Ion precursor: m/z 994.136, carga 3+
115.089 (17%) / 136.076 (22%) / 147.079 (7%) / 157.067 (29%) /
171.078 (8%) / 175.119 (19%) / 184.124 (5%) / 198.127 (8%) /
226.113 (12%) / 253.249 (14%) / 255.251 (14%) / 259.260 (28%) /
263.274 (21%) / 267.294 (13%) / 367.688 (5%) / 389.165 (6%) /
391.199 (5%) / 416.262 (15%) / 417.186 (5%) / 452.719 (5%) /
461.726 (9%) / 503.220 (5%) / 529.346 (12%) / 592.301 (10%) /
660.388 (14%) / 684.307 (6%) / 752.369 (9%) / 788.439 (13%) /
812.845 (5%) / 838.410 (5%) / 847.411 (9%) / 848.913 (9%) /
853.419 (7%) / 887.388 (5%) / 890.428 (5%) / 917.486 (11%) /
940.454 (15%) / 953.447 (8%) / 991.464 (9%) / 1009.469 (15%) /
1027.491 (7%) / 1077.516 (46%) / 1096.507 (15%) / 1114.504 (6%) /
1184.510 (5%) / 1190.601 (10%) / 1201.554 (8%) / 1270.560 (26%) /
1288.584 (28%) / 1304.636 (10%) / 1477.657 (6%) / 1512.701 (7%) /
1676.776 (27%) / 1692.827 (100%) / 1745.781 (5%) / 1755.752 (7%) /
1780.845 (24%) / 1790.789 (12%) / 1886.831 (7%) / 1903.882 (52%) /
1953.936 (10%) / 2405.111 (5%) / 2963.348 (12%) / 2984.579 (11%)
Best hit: [+304.2071]-WTC[+57.0215]TSSSSSPQYNIC[+57.0215]EQMIQIR
ID confidence: confident
Monoisotopic mass: 2979.3850 Da | Bonds covered: 16 of 21 | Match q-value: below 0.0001 | Observed mass: 2979.386 Da
Peak labels: y1 (175.12), y3 (416.26), y4 (529.35), y5 (660.39), y6 (788.44), y7 (917.49), y8 (1077.52), y9 (1190.60), y10 (1304.64), y13 (1692.83), y14 2+ (890.43), y16 (1953.94), b3 (752.37), b4 (853.42), b5 (940.45), b6 (1027.49), b7 (1114.50), b8 (1201.55), b9 (1288.58), b12 (1676.78), b13 (1790.79), b14 (1903.88), y13-NH3 2+ (838.41), b6-H2O (1009.47), b7-H2O (1096.51), b9-H2O (1270.56), b14-NH3 (1886.83), int. YNI (391.20), imm. Y (136.08)

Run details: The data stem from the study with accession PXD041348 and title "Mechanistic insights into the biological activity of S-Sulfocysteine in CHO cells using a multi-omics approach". Material from Cricetulus griseus was analysed. Digestion was done with trypsin. MS instrument: timsTOF Pro.